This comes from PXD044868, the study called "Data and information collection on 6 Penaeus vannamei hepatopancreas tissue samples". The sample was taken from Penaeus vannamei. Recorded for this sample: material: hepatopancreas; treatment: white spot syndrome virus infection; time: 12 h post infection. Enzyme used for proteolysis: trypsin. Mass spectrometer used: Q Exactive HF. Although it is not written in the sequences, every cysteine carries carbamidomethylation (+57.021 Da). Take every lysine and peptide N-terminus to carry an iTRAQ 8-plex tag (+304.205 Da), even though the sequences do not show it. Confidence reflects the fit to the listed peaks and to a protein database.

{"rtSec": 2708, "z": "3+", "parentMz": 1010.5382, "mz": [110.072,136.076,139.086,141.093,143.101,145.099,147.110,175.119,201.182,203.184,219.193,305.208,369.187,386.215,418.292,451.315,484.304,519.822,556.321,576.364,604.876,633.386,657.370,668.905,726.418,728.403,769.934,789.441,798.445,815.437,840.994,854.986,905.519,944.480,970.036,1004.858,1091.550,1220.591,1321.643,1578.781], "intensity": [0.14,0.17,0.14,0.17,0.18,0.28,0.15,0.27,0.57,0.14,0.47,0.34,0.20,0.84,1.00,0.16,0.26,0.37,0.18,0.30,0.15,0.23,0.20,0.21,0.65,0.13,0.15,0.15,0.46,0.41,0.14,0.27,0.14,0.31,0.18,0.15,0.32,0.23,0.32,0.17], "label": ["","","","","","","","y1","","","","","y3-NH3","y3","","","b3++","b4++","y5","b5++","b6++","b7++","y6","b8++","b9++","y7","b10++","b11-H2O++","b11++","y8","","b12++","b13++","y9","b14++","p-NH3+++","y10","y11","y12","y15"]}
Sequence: TKEALGGADSGLTEFESATGIPNR, 99%
PTMs: only the fixed ones
Molecular formula: C116[13C]14H213N35[15N]2O45
Calculated mass: 3028.5927 Da
Precursor error: +0.0 ppm
Bond coverage: 19 of 23
Precursor neutral mass: 3028.593 Da